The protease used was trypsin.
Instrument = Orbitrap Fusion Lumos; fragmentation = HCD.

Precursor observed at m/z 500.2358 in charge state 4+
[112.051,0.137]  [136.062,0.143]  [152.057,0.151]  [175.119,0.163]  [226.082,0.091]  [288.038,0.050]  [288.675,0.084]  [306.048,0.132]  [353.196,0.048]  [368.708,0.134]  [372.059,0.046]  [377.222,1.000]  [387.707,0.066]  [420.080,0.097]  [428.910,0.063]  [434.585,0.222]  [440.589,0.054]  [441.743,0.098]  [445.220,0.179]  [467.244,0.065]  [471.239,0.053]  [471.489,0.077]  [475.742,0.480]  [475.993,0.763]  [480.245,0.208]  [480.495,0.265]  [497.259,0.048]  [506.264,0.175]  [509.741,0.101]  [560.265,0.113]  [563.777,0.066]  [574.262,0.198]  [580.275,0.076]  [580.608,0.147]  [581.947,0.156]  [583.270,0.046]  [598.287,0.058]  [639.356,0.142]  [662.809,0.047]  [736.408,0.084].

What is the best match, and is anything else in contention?
[TMTpro]-RDES[Phospho]DEEPPRVER, almost certain, 99%

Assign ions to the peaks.
377.22 y6++, 475.99 precursor-H3PO4++++ M+1, 475.74 precursor-H3PO4++++, 574.26 b7-H3PO4++, 445.22 b5-H3PO4++, 506.26 y8++, 175.12 y1+, 639.36 y5-NH3+, 368.71 y6-NH3++, 509.74 b6-H3PO4++, 441.74 y7++, 288.68 b2++, 736.41 y6-NH3+, 387.71 b4-H3PO4++, 563.78 y9++, 598.29 y10-H3PO4++, 353.20 b3++, 497.26 y8-H2O++, 662.81 y11-H3PO4++